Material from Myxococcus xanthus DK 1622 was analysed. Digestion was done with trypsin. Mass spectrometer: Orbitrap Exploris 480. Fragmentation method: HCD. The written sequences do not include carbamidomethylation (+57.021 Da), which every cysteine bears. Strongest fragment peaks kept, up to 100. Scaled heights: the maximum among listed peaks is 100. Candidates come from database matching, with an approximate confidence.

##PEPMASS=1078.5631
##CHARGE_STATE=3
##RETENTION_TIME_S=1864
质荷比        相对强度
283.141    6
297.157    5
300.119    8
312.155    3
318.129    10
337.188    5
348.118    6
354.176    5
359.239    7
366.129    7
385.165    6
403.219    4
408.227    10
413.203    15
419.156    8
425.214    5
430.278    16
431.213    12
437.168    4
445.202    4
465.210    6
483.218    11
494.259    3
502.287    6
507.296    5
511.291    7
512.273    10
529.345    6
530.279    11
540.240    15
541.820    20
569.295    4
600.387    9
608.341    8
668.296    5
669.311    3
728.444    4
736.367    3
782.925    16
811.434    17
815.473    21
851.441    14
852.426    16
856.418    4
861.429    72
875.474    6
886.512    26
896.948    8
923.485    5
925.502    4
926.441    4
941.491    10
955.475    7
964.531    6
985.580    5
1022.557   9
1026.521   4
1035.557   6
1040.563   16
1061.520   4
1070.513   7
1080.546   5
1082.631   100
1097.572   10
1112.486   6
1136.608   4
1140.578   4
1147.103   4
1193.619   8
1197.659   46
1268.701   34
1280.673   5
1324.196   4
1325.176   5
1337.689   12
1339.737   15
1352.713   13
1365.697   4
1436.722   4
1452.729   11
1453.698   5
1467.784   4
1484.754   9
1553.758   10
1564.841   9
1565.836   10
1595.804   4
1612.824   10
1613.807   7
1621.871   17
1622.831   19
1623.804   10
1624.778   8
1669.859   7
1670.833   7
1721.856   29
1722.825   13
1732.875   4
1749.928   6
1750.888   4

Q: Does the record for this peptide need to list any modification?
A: None.

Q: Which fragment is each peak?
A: 359.239: y3+, 430.278: y4+, 529.345: y5+, 600.387: y6+, 728.444: y7+, 815.473: y8+, 886.512: y9+, 985.580: y10+, 1082.631: y11+, 541.820: y11++, 1197.659: y12+, 1268.701: y13+, 1339.737: y14+, 1467.784: y15+, 1564.841: y16+, 782.925: y16++, 1621.871: y17+, 811.434: y17++, 1749.928: y18+, 875.474: y18++, 1147.103: y24++, 1324.196: y28++, 1352.713: y29++, 318.129: b3+, 431.213: b4+, 530.279: b5+, 941.491: b10+, 1040.563: b11+, 1097.572: b12+, 1484.754: b16+, 1612.824: b17+, 1669.859: b18+, 1732.875: y18-NH3+, 300.119: b3-H2O+, 413.203: b4-H2O+, 512.273: b5-H2O+, 569.295: b6-H2O+, 923.485: b10-H2O+, 1022.557: b11-H2O+, 1595.804: b17-NH3+, 403.219: a4+, 502.287: a5+, 283.141: int QGP, 297.157: int PQA, 312.155: int DPV, 354.176: int GPQA, 483.218: int PQAAD, 511.291: int PSGLVG, 1565.836: y16+ 13C

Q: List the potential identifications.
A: TESLVGPSGLVGSSNVQGPQAADPVASQAVAIAR (very high, 99%)